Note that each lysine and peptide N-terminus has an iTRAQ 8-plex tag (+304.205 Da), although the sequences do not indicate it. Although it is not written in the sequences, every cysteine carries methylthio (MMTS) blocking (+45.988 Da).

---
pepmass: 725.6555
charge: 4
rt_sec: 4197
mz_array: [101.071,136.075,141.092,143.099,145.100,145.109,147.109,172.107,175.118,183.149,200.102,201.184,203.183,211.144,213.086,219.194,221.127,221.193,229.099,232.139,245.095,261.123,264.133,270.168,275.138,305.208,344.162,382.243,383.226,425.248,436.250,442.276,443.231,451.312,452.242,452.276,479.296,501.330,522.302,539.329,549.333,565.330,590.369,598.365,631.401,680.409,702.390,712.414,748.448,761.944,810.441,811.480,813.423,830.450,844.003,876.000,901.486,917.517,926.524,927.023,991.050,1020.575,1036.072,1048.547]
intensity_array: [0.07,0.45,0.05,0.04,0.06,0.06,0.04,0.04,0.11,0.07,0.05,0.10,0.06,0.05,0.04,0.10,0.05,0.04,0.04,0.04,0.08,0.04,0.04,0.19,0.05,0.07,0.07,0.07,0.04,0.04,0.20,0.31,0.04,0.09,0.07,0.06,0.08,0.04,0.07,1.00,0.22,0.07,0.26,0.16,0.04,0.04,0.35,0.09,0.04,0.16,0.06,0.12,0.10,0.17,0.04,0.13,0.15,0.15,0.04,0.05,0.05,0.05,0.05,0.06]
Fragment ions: 175.12 = y1 +R, 232.14 = y2 +G, 442.28 = y4 +PL, 539.33 = y5 +P, 270.17 = y5(2+), 702.39 = y6 +Y, 830.45 = y7 +Q, 901.49 = y8 +A, 1048.55 = y9 +F, 436.25 = b1 +M, 549.33 = b2 +I, 590.37 = b5(2+) +PTK, 712.41 = b7(2+) +PM[Oxidation], 761.94 = b8(2+) +V, 811.48 = b9(2+) +V, 876.00 = b10(2+) +E, 926.52 = b11(2+) +T, 425.25 = y4-NH3, 522.30 = y5-NH3, 813.42 = y7-NH3, 917.52 = b11-H2O(2+), 991.05 = b12-H2O(2+), 172.11 = int(AQ-CO), 183.15 = int(IP-CO), 200.10 = int(AQ), 211.14 = int(IP), 245.10 = int(PM[Oxidation]), 261.12 = int(YP), 344.16 = int(PM[Oxidation]V), 443.23 = int(PM[Oxidation]VV), 631.40 = int(PTK), 101.07 = immonium Q, 136.08 = immonium Y, 927.02 = b11(2+) isotope
Putative IDs:
1) MIPTKPM[Oxidation]VVETFAQYPPLGR (0.95)
Elemental formula: C119[13C]14H215N31[15N]2O34S2; Calculated monoisotopic mass: 2898.5961 Da; Mass error: -1.1 ppm; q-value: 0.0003; Stretches of unproven order: P3-K5, P6-M7, P17-L18

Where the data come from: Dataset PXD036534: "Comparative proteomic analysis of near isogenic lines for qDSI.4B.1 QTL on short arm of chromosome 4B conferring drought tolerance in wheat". Source species: Triticum aestivum. Sample conditions: strain: near-isogenic line pair qDSI.4B.1-8; material: flag leaf; time: 7 days after anthesis; fraction: 8. Digestion: trypsin. The peptides were measured on Q Exactive HF.